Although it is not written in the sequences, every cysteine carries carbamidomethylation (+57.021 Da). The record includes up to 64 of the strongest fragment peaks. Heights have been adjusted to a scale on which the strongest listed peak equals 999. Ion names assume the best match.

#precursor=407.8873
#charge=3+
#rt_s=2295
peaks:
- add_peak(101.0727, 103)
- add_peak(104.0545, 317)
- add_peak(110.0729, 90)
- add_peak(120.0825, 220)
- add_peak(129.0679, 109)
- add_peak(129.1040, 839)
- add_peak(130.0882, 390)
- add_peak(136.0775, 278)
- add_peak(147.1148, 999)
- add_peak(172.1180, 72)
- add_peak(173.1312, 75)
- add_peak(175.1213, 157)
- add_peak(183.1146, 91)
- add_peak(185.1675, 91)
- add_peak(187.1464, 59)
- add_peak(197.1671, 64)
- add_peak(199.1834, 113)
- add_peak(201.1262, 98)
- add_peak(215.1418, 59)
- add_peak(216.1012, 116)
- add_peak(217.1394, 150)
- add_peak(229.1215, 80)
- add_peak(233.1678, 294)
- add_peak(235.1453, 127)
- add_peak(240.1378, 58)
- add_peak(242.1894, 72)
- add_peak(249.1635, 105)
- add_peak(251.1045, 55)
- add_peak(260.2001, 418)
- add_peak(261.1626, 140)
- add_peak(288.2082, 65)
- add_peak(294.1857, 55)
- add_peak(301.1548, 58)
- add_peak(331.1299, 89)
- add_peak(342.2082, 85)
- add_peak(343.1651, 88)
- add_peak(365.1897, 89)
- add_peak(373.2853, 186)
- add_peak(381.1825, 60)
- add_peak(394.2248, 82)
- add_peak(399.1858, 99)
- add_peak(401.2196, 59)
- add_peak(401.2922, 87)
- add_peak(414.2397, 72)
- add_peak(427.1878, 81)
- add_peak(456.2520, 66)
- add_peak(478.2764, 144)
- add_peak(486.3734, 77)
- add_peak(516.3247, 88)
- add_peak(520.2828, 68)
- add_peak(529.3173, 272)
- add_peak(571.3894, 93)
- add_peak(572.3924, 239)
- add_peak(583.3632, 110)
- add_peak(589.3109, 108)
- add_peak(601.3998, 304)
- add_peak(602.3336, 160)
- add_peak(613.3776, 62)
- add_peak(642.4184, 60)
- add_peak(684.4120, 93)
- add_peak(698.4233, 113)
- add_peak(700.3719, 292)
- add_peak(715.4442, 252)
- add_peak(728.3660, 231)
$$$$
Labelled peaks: 147.1148 [y1 +K]; 365.1897 [y3 +M[+15.9949]A]; 478.2764 [y4 +I]; 301.1548 [b3 +GKD]; 414.2397 [b4 +I]; 129.1040 [y1-H2O]; 130.0882 [y1-NH3]; 201.1262 [y2-NH3]; 589.3109 [y5-NH3]; 613.3776 [y6-CH4SO]; 101.0727 [immonium Q]; 104.0545 [immonium M]
Possible identities:
#1 GKDIMAQIM[+15.9949]AK, probability 0.99
Modified residues: oxidation on M9; Chemical formula: C51H92N14O16S2; Theoretical neutral mass: 1220.6257 Da; Mass error: +11.7 ppm; Protein match: Toxic anion resistance protein (RAK27_13155, A0AAW9JS43); Residues: 116-126; Protein's organism: Carnobacterium maltaromaticum; Measured neutral mass: 1220.640 Da; Order taken from the database: G1-D3, M5-Q7, M9-A10

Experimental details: The peptides come from proteins digested with trypsin. Which instrument and fragmentation? Q Exactive HF-X and HCD.